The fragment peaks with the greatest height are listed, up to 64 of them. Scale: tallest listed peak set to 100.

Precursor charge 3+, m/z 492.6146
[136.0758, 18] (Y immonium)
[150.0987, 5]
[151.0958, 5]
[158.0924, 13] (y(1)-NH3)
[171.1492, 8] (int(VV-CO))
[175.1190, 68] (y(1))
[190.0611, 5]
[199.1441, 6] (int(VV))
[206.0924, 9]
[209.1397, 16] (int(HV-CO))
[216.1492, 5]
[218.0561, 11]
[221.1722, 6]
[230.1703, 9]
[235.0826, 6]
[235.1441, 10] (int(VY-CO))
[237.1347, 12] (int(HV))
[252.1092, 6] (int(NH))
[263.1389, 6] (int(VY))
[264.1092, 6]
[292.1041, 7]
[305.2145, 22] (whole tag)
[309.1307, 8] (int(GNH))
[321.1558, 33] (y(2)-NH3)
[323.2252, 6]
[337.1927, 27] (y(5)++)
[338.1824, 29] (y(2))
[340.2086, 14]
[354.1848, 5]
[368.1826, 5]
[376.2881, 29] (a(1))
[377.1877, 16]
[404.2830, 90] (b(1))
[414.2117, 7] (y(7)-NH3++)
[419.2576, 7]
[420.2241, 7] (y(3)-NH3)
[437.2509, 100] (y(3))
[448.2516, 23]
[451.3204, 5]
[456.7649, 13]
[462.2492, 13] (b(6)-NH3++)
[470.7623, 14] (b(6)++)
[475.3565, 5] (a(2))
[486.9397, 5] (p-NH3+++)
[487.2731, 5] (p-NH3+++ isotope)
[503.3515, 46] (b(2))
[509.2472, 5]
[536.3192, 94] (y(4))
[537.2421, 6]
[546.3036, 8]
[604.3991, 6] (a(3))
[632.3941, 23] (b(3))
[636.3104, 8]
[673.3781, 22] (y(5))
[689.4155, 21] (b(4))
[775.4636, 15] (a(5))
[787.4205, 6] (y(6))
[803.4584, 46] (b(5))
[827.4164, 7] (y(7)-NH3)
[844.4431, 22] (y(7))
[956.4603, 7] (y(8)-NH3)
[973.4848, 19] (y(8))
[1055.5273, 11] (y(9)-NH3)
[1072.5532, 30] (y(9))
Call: (tmtpro)-VVEGNHVVYR
How sure: near certain
Alternatives: -
Modified residues: a TMTpro tag on the N-terminus
Mass error: +0.2 ppm
Matched intensity: 83%
Cleavages seen: 9 of 9
Residues the ladder does not order: none

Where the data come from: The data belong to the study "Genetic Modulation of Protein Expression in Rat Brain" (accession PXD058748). The material is from Rattus norvegicus. Proteolytic enzyme: trypsin. The mass spectrometer used was Orbitrap Fusion, with HCD as the fragmentation method.